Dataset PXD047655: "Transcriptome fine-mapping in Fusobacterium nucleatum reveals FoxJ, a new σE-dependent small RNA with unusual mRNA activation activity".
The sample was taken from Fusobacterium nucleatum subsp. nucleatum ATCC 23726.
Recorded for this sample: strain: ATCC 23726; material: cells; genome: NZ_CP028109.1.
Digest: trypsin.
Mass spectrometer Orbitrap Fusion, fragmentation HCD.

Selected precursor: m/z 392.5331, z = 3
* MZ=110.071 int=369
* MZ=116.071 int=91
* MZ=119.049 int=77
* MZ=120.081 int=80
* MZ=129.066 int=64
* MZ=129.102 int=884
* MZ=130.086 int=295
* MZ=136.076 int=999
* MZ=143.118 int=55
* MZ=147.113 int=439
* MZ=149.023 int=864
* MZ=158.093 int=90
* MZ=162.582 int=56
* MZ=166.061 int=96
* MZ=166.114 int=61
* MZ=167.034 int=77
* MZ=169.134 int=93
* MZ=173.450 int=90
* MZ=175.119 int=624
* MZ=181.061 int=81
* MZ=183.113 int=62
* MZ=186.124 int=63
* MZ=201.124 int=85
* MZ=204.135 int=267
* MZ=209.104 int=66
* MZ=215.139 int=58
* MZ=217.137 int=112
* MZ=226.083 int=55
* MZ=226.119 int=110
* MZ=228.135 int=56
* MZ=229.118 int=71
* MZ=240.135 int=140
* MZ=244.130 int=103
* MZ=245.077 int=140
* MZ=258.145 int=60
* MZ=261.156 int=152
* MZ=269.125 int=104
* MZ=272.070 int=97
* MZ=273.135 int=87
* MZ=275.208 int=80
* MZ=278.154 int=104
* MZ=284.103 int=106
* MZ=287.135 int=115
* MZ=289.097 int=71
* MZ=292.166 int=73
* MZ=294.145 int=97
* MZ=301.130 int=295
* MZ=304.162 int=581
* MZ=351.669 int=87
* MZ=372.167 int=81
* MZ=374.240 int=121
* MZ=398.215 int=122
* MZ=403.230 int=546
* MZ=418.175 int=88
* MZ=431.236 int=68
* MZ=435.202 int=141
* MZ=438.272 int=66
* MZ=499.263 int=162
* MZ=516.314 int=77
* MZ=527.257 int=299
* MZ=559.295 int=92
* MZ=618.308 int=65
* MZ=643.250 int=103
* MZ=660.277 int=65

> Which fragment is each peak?
y1 +R at 175.119, y2 +E at 304.162, y3 +V at 403.230, y4 +L at 516.314, b2 +KE at 258.145, b3 +C[+57.0215] at 418.175, b5 +QN at 660.277, y1-NH3 at 158.093, y2-NH3 at 287.135, b2-H2O at 240.135, b5-NH3 at 643.250

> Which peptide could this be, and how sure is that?
1. KEC[+57.0215]QNLVER - firm

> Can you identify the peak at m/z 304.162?
m/z 304.162 is labelled y2, which refers to the last 2 residues (ER), charge 1+.

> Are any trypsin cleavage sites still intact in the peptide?
Missed cleavages: 1; C-terminal to K1.